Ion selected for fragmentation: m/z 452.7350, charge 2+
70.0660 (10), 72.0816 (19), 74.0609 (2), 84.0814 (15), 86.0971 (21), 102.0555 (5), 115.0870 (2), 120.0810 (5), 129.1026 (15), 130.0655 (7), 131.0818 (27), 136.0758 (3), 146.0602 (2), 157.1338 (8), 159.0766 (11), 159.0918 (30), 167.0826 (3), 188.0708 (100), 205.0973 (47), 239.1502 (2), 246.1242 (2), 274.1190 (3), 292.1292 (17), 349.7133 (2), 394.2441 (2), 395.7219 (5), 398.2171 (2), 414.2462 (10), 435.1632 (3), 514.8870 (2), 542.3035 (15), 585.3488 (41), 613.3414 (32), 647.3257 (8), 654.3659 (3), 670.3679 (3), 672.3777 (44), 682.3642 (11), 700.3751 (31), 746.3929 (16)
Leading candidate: SAVRAGASW
Match confidence: 99%
PTMs: none
Elemental formula: C39H61N13O12
Error: -0.9 ppm
Share of listed intensity explained: 62%
Cleavages seen: 6 of 8
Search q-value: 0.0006
Protein: Mesoderm posterior protein 1 (MESP1, Q9BRJ9)
Taxon: Homo sapiens
Assignments: 72.0816 is Imm-V | 131.0818 is a(2) | 159.0766 is b(2) | 159.0918 is Imm-W | 205.0973 is y(1) | 274.1190 is y(2)-18 | 292.1292 is y(2) | 414.2462 is b(4) | 542.3035 is b(6) | 585.3488 is a(7) | 613.3414 is b(7) | 647.3257 is y(6) | 672.3777 is a(8) | 682.3642 is b(8)-18 | 700.3751 is b(8) | 746.3929 is y(7)

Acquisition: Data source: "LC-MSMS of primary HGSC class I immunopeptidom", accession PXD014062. The sample analysed here came from Homo sapiens. Sample details: material: ovarian tumor tissue; clinical group: high-grade serous ovarian carcinoma; extract: MHC class I immunoprecipitated peptides (W6/32). Protease: none. The mass spectrometer was Q Exactive HF.